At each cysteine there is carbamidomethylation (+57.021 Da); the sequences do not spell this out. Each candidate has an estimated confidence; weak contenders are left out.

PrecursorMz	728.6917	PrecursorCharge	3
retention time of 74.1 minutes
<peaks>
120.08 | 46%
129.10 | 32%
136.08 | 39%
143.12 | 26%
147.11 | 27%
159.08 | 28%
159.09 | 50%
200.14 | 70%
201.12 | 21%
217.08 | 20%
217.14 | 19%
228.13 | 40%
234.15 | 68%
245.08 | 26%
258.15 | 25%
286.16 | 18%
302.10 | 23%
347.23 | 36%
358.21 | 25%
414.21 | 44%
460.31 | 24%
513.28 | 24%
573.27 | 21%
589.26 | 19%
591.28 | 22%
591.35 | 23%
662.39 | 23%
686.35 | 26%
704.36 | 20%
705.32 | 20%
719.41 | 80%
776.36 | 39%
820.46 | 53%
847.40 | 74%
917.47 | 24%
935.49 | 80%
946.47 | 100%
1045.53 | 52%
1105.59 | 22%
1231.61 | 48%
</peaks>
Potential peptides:
* TGVTTMLMDEGLDTGAMLISK: 99%
PTMs: none
Molecular formula: C91H158N22O33S3
Mass error: +0.4 ppm
Matched intensity: 49%
Bond coverage: 14 of 20
Organism: Dehalobacter restrictus
Precursor neutral mass: 2183.053 Da
Fragment ions:
* 719.41 = y7
* 935.49 = y9
* 234.15 = y2
* 820.46 = y8
* 347.23 = y3
* 129.10 = y1-H2O
* 159.08 = b2
* 147.11 = y1
* 245.08 = internal DE
* 686.35 = b7-H2O
* 258.15 = b3
* 460.31 = y4
* 917.47 = y9-H2O
* 591.35 = y5
* 302.10 = internal DEG
* 662.39 = y6
* 1105.59 = y11
* 591.28 = b6
* 201.12 = internal VT
* 573.27 = b6-H2O
* 704.36 = b7
* 217.08 = internal DT

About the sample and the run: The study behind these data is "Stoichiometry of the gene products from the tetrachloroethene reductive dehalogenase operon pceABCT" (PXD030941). The sample is from Dehalobacter restrictus. The protease used was trypsin. These are HCD spectra acquired on Orbitrap Exploris 480.